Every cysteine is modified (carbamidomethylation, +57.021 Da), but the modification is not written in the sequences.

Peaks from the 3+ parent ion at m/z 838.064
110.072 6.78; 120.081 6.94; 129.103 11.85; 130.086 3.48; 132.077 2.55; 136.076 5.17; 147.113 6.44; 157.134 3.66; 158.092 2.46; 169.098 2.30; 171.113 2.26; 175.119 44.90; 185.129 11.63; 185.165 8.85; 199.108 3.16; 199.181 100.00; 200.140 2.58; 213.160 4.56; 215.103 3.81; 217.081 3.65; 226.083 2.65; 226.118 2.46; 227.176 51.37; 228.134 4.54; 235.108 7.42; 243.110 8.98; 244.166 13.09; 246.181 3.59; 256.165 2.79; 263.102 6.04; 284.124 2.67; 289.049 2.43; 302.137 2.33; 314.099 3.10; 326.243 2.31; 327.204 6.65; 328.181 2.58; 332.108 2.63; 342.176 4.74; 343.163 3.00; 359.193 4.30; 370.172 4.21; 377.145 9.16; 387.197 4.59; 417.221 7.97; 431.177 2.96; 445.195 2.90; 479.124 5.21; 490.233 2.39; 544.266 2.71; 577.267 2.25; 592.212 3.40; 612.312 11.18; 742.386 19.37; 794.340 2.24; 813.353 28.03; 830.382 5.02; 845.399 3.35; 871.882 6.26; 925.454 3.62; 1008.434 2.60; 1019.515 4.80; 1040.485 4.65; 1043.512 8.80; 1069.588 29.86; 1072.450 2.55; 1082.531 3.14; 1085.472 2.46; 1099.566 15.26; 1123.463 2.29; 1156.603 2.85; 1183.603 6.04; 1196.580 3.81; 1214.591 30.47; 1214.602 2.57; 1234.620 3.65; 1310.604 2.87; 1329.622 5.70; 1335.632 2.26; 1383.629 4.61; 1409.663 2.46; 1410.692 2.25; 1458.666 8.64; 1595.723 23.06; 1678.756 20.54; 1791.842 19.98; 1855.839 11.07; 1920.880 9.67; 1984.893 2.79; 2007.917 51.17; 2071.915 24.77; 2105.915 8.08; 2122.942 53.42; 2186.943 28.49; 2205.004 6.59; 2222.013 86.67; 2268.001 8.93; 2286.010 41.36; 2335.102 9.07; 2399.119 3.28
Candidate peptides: {"IIVDSEIM[Oxidation]HEDDRLW[Dioxidation]PQPDR": "90%"}
PTMs: oxidation on M8 and dioxidation on W15 | Molecular formula: C107H166N30O38S | Theoretical neutral mass: 2511.1700 Da | Residues whose order the peaks leave open: R13-L14, P16-Q17, P18-D19
Matched peaks: Imm-H 110.072, y1-NH3 158.092, y1 175.119, internal-IV-CO 185.165, a2 199.181, internal-IV 213.160, internal-VD 215.103, internal-SE 217.081, internal-PQ 226.118, b2 227.176, internal-VDS-H2O 284.124, internal-VDS 302.137, internal-DSE-H2O 314.099, b3 326.243, internal-DSE 332.108, y3-NH3 370.172, y3 387.197, internal-VDSE 431.177, internal-DSEI 445.195, y5 612.312, y6-NH3 813.353, y6 830.382, y13++ 871.882, y7-H2O 925.454, y8-NH3 1082.531, y17-NH3++ 1085.472, y8 1099.566, y9-H2O 1196.580, y9 1214.591, y10 1329.622, y11 1458.666, y12 1595.723, y13-CH4SO 1678.756, y14-CH4SO 1791.842, y14 1855.839, y15-CH4SO 1920.880, y15 1984.893, y16-CH4SO 2007.917, y16 2071.915, y17-CH4SO 2122.942, y17 2186.943, y18-CH4SO 2222.013, y18-H2O 2268.001, y18 2286.010, y19-CH4SO 2335.102

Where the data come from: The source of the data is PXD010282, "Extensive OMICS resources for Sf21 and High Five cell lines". The study covers Spodoptera frugiperda and Trichoplusia ni. Experimental condition: strain: Sf21; material: cells; extract: tryptic peptides, high pH reversed-phase prefractionated; method: MaxQuant Andromeda peak list, HCD FTMS. Proteins were proteolysed with trypsin. Where isotope peaks gave a fragment's charge, it was converted to its singly charged m/z.